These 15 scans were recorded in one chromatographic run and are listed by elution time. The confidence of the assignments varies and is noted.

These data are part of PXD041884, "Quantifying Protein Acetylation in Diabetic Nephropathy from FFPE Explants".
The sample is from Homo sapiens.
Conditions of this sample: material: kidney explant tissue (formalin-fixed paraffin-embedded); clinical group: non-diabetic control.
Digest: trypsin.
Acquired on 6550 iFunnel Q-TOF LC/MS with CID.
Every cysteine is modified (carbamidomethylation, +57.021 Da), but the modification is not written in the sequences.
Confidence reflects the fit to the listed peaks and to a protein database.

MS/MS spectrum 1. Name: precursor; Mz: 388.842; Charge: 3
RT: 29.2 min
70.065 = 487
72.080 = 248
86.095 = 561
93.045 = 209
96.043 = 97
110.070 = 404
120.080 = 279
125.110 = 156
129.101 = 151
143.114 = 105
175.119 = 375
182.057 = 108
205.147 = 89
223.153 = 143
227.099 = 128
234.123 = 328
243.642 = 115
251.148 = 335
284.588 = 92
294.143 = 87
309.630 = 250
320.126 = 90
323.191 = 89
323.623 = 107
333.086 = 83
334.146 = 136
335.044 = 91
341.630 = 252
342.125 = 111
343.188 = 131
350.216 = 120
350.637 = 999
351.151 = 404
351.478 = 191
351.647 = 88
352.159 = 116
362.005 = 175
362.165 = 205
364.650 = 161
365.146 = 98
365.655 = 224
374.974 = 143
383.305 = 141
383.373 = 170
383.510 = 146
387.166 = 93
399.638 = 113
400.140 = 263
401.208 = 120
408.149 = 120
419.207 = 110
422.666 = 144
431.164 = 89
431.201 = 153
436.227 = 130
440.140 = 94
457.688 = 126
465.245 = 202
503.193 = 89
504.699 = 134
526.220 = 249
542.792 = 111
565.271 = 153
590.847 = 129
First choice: LHVDPENFR + a calcium ion in place of two protons (+37.947 Da) (site open) 90%
Ions assigned:
y5++ 350.637
L/I immonium 86.095
P immonium 70.065
H immonium 110.070
y1+ 175.119
b2+ 251.148
F immonium 120.080
y5-H2O++ 341.630
y8++ 526.220
V immonium 72.080
b4+ 465.245
a2+ 223.153
y3+ 436.227
y7++ 457.688
b3+ 350.216
y6++ 408.149
int(HVD) 352.159
y6-NH3++ 399.638
y5-NH3++ 342.125
y3-NH3+ 419.207
b6++ 365.146

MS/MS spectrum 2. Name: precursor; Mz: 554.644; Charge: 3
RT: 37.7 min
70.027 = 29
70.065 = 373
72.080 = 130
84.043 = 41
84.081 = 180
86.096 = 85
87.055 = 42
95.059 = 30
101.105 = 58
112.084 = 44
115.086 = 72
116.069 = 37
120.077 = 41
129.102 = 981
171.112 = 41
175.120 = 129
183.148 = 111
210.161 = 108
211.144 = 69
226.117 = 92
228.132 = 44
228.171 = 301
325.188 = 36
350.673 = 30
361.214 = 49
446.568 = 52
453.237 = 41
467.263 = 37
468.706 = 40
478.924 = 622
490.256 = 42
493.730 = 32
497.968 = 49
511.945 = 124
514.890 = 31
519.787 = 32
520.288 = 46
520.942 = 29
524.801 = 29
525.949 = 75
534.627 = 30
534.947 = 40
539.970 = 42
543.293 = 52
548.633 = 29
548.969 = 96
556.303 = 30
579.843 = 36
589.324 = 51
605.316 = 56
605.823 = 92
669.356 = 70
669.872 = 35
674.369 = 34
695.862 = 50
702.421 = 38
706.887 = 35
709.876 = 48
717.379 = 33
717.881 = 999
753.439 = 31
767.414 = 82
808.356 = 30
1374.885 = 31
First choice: KVVQQLRLEAGLNR, carrying a potassium ion in place of a proton (+37.956 Da) at an undetermined site 40%
Ions assigned:
y12++ 717.881
y12+++ 478.924
b2+ 228.171
K-NH3 immonium 84.081
V immonium 72.080
y1+ 175.120
y13+++ 511.945
b2-H2O+ 210.161
parent-NH3+++ 548.969
L/I immonium 86.096
y13++ 767.414
b2-NH3+ 211.144
a1+ 101.105
N immonium 87.055
Q-NH3 immonium 84.043
parent-H2O+++ 548.633

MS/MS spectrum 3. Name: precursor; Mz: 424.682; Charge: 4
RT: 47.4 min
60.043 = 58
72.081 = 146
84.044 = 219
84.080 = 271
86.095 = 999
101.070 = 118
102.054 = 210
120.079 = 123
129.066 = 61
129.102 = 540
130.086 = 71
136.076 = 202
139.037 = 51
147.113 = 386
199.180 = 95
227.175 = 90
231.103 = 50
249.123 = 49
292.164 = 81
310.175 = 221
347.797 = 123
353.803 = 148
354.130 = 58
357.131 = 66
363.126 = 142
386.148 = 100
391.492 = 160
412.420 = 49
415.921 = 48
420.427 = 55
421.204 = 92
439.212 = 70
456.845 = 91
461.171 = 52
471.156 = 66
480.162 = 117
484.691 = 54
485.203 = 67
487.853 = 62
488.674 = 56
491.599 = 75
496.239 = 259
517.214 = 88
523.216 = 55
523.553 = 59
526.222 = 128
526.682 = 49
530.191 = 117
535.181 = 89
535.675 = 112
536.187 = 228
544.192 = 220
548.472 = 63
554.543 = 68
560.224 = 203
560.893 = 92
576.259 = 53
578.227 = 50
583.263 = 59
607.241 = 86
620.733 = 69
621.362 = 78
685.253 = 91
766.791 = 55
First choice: QNCELFEQLGEYK with a potassium ion in place of a proton (+37.956 Da); the site is not settled 40%
Ions assigned:
L/I immonium 86.095
y1-H2O+ 129.102
y1+ 147.113
K-NH3 immonium 84.080
y4+ 496.239
y2+ 310.175
E-H2O immonium 84.044
E immonium 102.054
Y immonium 136.076
y8++ 526.222
F immonium 120.079
a1+ 101.070
y3-H2O+ 421.204
y8-H2O++ 517.214
y2-H2O+ 292.164
y1-NH3+ 130.086
y3+ 439.212
parent-NH3++++ 420.427

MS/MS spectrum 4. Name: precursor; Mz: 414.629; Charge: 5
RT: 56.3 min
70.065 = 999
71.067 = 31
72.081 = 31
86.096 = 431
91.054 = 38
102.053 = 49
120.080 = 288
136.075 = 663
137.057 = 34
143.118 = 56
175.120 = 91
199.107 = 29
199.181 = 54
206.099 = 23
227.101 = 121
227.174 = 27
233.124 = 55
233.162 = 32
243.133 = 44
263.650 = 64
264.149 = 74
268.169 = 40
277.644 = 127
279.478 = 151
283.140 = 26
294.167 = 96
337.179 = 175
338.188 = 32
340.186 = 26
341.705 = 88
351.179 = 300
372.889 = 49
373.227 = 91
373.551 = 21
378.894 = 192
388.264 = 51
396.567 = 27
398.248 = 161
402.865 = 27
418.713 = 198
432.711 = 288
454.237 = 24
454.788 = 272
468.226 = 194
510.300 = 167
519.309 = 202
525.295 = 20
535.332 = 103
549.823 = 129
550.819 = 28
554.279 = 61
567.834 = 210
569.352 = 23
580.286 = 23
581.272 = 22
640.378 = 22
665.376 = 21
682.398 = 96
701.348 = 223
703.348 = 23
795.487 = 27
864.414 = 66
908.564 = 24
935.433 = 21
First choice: RHPYFYAPELLFFAK[Methyl]R 90%
Bond coverage: 12 of 15
Residues whose order the peaks leave open: R1-H2, P3-Y4, A14-K15
Ions assigned:
P immonium 70.065
Y immonium 136.075
L/I immonium 86.096
b5++ 351.179
F immonium 120.080
b6++ 432.711
y7++ 454.788
b5+ 701.348
y9++ 567.834
y8++ 519.309
b7++ 468.226
y9+++ 378.894
y8-H2O++ 510.300
y6++ 398.248
b4++ 277.644
int(PE) 227.101
y4+ 535.332
b2+ 294.167
y5+ 682.398
y1+ 175.120
y5++ 341.705
b6+ 864.414
b4+ 554.279
int(LL-CO) 199.181
y3+ 388.264
E immonium 102.053
int(EL) 243.133
y4++ 268.169
P immonium isotope 71.067
int(PE-CO) 199.107
int(LL) 227.174
y6+ 795.487
int(PEL) 340.186
y7+ 908.564
b9++ 581.272
y5-NH3+ 665.376

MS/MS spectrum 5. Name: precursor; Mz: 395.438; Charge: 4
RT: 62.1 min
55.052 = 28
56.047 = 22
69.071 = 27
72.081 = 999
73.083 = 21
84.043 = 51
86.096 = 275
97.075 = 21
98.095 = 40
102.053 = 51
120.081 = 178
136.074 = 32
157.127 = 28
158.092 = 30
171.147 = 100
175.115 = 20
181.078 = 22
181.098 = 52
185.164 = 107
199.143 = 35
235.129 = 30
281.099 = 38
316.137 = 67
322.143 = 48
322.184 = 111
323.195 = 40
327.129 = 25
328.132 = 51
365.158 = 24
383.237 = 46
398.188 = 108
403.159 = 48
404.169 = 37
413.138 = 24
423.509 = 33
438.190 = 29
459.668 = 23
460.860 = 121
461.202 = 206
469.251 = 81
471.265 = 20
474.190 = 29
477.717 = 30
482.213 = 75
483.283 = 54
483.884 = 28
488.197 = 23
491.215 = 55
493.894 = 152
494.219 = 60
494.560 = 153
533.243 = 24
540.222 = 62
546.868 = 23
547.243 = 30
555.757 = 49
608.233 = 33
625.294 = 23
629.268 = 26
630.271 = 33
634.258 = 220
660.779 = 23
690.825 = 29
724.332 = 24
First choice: VVIGMDVAASEFFR with a calcium ion in place of two protons (+37.947 Da) (unlocalised) 30%
Ions assigned:
V immonium 72.081
L/I immonium 86.096
y11++ 634.258
F immonium 120.081
y2+ 322.184
a2+ 171.147
y3+ 469.251
y9++ 540.222
E-H2O immonium 84.043
E immonium 102.053
b2+ 199.143
y1-NH3+ 158.092
y3++ 235.129
V immonium isotope 73.083
y1+ 175.115

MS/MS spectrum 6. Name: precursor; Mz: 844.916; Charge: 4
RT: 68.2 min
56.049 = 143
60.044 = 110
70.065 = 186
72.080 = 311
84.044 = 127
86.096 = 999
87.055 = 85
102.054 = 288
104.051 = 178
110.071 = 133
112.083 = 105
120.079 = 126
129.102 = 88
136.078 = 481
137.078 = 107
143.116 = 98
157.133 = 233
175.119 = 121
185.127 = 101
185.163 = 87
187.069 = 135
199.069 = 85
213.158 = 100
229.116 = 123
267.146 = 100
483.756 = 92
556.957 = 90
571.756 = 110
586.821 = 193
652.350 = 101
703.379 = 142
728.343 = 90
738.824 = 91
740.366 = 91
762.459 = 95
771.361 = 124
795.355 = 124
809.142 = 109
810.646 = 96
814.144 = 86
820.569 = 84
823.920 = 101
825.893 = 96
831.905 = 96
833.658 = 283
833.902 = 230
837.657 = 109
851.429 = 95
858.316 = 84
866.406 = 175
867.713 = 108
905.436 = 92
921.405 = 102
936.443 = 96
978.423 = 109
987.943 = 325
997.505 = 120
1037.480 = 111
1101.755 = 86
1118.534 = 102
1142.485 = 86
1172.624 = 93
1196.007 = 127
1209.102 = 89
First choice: VLGAHILGPGAGEMVNEAALALEYGASCEDIAR with a sodium ion in place of a proton (+21.982 Da); the site is not settled 40%
Ions assigned:
L/I immonium 86.096
Y immonium 136.078
y18++ 987.943
V immonium 72.080
E immonium 102.054
int(AL-CO) 157.133
b13++ 586.821
P immonium 70.065
M immonium 104.051
y16++ 866.406
int(GE) 187.069
H immonium 110.071
E-H2O immonium 84.044
y14++ 795.355
int(DI) 229.116
y1+ 175.119
y19++ 1037.480
S immonium 60.044
y9+ 978.423
y8+ 921.405
int(AL) 185.127
b14++ 652.350
b2+ 213.158
b13+ 1172.624
y13++ 738.824
a2+ 185.163
N immonium 87.055

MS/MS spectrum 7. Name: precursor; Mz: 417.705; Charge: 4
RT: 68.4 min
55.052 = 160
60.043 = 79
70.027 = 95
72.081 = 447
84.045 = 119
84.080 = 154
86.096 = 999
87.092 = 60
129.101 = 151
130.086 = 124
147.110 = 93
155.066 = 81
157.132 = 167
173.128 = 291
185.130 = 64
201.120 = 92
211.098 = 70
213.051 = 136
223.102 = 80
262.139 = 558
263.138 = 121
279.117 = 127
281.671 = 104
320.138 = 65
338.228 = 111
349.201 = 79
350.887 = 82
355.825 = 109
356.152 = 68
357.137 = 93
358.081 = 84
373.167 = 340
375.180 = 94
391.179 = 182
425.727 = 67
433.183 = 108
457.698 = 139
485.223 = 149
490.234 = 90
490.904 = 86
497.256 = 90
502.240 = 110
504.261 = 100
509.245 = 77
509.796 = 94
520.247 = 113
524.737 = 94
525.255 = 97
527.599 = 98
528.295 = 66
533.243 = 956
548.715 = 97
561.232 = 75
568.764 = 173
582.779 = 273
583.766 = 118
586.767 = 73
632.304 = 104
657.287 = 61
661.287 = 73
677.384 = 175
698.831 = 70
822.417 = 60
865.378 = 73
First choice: SLADELALVDVLEDK, carrying a calcium ion in place of two protons (+37.947 Da) at an undetermined site 90%
Ions assigned:
L/I immonium 86.096
y2+ 262.139
V immonium 72.081
y3-H2O+ 373.167
a2+ 173.128
y3+ 391.179
K-NH3 immonium 84.080
y1-H2O+ 129.101
y1-NH3+ 130.086
E-H2O immonium 84.045
y9++ 520.247
y11-H2O++ 632.304
y4+ 504.261
y1+ 147.110
b2+ 201.120
a1+ 60.043
y12++ 698.831

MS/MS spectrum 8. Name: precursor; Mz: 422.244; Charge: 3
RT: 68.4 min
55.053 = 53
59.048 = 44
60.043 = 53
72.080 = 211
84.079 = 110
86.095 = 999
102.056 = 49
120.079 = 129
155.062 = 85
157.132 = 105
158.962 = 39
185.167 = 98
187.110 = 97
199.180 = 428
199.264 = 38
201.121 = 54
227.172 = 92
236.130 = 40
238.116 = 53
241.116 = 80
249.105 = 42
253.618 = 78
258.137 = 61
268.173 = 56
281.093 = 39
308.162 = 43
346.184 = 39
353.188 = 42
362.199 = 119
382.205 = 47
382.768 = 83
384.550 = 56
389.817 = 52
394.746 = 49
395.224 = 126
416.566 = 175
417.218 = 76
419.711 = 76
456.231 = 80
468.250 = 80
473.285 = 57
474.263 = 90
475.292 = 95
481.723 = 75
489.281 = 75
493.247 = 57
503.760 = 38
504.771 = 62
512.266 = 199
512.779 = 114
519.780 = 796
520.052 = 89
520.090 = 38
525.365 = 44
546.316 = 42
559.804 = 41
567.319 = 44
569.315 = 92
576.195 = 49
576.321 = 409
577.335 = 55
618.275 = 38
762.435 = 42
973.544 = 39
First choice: not identified

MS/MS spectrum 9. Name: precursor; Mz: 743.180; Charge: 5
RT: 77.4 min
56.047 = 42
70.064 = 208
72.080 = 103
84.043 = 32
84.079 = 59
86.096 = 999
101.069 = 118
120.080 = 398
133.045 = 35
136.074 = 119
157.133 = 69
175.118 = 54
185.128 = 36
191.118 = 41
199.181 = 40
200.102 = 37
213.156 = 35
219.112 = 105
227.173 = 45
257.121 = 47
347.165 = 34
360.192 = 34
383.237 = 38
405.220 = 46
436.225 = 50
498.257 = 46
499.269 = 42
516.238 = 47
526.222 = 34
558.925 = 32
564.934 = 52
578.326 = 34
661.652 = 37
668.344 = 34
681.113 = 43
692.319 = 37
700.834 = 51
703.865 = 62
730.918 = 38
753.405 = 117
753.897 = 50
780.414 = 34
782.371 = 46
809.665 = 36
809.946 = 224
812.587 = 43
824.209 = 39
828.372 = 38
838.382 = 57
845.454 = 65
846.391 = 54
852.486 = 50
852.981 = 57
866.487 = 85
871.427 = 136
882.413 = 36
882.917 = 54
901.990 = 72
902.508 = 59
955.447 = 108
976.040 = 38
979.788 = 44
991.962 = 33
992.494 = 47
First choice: FK[Methyl]DLGEENFKALVLIAFAQYLQQCPFEDHVK 20% / FKDLGEENFK[Methyl]ALVLIAFAQYLQQCPFEDHVK 5%
These differ only in where the modification sits.
Ions assigned (best match):
L/I immonium 86.096
F immonium 120.080
b14++ 809.946
P immonium 70.064
y7+ 871.427
Y immonium 136.074
Q immonium 101.069
b13++ 753.405
y15++ 955.447
int(AF) 219.112
V immonium 72.080
b15++ 866.487
b16++ 901.990
int(AL-CO) 157.133
b12++ 703.865
y13++ 846.391
y11++ 700.834
y7++ 436.225
y8++ 516.238
y12++ 782.371
y4+ 498.257
b3+ 405.220
int(AF-CO) 191.118
y3+ 383.237
y11-NH3++ 692.319
int(AQ) 200.102
int(AL) 185.128
C(cam) immonium 133.045
E-H2O immonium 84.043

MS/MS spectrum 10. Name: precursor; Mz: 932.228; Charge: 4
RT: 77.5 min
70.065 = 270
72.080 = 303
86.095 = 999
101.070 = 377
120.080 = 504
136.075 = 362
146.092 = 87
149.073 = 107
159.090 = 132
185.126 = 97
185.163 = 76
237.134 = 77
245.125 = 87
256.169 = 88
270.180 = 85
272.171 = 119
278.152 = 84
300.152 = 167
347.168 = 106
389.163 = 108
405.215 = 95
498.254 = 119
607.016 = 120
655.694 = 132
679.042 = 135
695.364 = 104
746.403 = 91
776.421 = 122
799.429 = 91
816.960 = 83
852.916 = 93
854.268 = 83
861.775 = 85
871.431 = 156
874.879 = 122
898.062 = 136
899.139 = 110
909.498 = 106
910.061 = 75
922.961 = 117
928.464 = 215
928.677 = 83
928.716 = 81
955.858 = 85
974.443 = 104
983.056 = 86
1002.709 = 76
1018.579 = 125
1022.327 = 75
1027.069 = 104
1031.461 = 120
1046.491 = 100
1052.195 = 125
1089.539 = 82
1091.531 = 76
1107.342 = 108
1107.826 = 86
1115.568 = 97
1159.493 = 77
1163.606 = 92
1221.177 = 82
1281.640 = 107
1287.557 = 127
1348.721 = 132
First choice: unknown

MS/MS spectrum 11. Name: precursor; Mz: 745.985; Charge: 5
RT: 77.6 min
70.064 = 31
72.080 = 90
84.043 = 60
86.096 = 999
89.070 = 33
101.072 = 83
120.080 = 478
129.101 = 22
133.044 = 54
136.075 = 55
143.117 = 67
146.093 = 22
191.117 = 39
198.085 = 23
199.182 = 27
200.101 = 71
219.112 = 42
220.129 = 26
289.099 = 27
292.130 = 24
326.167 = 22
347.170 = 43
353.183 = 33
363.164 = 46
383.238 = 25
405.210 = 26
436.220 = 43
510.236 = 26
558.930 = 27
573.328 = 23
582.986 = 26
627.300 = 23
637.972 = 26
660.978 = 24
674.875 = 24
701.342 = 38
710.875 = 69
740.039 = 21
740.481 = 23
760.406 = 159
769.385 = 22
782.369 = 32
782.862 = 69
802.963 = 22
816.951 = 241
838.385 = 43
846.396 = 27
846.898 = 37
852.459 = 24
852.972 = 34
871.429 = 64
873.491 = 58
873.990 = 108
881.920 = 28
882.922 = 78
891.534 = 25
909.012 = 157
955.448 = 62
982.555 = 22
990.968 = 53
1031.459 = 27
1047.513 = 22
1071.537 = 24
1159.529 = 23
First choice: FK[Methyl]DLGEENFK[Methyl]ALVLIAFAQYLQQCPFEDHVK 20% / FK[Methyl]DLGE[Methyl]ENFKALVLIAFAQYLQQCPFEDHVK 5%
These differ only in where the modification sits.
Ions assigned (best match):
L/I immonium 86.096
F immonium 120.080
b14++ 816.951
b13++ 760.406
b16++ 909.012
b15++ isotope 873.990
V immonium 72.080
Q immonium 101.072
int(AQ) 200.101
b12++ 710.875
y7+ 871.429
y15++ 955.448
E-H2O immonium 84.043
b15++ 873.491
Y immonium 136.075
C(cam) immonium 133.044
y16++ 990.968
int(AQY) 363.164
y7++ 436.220
int(FAQ) 347.170
int(AF) 219.112
int(AF-CO) 191.117
y13++ isotope 846.898
y12++ 782.369
P immonium 70.064
y14++ 881.920
y8+ 1031.459
y13++ 846.396
b3+ 405.210
int(FAQY) 510.236
y3+ 383.238
y16+++ 660.978
int(QY) 292.130
y5+ 627.300
y9+ 1159.529
y17++ 1047.513
y19+++ 769.385
b17++ 982.555
y1-H2O+ 129.101

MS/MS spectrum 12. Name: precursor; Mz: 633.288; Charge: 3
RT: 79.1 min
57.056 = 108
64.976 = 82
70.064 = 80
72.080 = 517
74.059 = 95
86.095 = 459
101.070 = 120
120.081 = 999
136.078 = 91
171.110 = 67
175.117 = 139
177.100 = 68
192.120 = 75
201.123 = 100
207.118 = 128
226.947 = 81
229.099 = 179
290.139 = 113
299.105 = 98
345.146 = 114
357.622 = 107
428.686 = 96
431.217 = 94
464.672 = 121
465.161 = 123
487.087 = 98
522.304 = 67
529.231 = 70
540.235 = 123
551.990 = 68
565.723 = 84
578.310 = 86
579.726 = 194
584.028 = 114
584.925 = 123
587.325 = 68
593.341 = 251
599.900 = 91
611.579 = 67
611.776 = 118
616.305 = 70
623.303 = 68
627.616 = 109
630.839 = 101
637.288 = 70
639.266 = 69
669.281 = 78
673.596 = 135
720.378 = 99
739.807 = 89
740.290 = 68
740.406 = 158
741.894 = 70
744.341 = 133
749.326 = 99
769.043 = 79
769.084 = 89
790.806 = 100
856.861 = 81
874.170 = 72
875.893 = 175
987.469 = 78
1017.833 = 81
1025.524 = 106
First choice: FGVEQDVDMVFASFIR, carrying a calcium ion in place of two protons (+37.947 Da) at an undetermined site 40%
Ions assigned:
F immonium 120.081
V immonium 72.080
L/I immonium 86.095
y5+ 593.341
y15++ 875.893
y6+ 740.406
y1+ 175.117
Q immonium 101.070
y10++ 611.776
parent-NH3+++ 627.616
a2+ 177.100
y4+ 522.304

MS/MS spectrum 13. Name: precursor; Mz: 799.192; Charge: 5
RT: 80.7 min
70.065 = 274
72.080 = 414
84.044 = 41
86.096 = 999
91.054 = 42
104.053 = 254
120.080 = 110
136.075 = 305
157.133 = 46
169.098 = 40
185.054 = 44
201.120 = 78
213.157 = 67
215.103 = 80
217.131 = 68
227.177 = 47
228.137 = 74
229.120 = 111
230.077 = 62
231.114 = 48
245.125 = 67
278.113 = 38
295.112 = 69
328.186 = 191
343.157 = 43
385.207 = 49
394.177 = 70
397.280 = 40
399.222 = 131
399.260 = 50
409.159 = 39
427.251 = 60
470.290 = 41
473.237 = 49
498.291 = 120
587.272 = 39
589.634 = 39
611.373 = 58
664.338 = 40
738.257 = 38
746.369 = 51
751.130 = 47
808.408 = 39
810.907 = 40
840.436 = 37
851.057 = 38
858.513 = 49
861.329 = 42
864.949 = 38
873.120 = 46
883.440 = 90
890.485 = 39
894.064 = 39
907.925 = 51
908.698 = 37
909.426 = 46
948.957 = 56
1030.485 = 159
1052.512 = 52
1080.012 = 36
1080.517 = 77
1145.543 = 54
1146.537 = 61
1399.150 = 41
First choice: VDIVAINDPFIDLNYMVYMFQYDSTHGK[Methyl]FHGTVK 25% / VDIVAINDPFIDLNYMVYMFQYD[Methyl]STHGKFHGTVK 5%
These differ only in where the modification sits.
Ions assigned (best match):
L/I immonium 86.096
V immonium 72.080
Y immonium 136.075
P immonium 70.065
M immonium 104.053
b3+ 328.186
y17++ 1030.485
int(DIVA) 399.222
b5+ 498.291
int(DI) 229.120
F immonium 120.080
y15++ 883.440
b2+ 215.103
y18++ isotope 1080.517
int(YMV) 394.177
int(YM) 295.112
int(IV) 213.157
int(ND) 230.077
b4+ 427.251
b6+ 611.373
y16++ 948.957
y19++ 1145.543
a4+ 399.260
int(DPFI) 473.237
int(MV) 231.114
int(IND) 343.157
Q-NH3 immonium 84.044
y12++ 664.338
int(IVAI) 397.280
int(NY) 278.113
b8+ 840.436
y18++ 1080.012

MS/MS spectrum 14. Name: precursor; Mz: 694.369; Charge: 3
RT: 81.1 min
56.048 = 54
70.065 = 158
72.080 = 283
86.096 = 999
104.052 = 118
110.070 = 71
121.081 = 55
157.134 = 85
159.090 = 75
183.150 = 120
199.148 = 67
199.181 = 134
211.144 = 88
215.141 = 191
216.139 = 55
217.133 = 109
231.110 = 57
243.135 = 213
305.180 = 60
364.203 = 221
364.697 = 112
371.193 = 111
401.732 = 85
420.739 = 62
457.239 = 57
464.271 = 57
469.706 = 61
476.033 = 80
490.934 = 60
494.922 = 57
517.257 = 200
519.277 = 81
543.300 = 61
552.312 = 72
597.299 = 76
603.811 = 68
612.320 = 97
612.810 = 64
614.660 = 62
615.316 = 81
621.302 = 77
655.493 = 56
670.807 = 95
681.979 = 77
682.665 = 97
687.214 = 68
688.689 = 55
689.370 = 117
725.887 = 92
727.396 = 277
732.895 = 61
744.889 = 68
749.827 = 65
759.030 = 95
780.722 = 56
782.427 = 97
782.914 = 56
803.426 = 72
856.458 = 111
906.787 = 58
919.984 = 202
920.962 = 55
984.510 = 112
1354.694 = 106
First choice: no reliable match

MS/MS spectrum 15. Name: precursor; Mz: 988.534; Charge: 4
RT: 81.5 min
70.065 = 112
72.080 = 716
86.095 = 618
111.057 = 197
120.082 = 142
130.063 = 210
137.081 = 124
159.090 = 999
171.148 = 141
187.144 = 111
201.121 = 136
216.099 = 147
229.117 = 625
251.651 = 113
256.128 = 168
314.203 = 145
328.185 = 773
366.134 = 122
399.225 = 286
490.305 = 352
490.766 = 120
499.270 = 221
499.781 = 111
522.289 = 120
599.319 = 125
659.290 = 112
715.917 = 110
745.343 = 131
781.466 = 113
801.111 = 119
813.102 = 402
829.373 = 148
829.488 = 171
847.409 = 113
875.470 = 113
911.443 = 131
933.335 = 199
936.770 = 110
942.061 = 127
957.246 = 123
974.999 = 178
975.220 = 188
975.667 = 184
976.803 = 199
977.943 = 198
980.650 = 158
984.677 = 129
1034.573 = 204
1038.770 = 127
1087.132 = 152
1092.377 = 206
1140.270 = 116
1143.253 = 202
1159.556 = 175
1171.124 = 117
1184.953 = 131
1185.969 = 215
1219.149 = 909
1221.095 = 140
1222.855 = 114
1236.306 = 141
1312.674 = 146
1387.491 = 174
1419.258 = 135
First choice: VEVAPGYVVTVLTWPGTNPTLSSILLN[Deamidated]SHTDVVPVFK 35%
Ions assigned:
W immonium 159.090
y23++ 1219.149
b3+ 328.185
V immonium 72.080
b2+ 229.117
L/I immonium 86.095
y23+++ 813.102
y4+ 490.305
b4+ 399.225
y19++ 1034.573
int(PGT) 256.128
int(TN) 216.099
F immonium 120.082
a2+ 201.121
y26++ 1419.258
y33+++ 1184.953
P immonium 70.065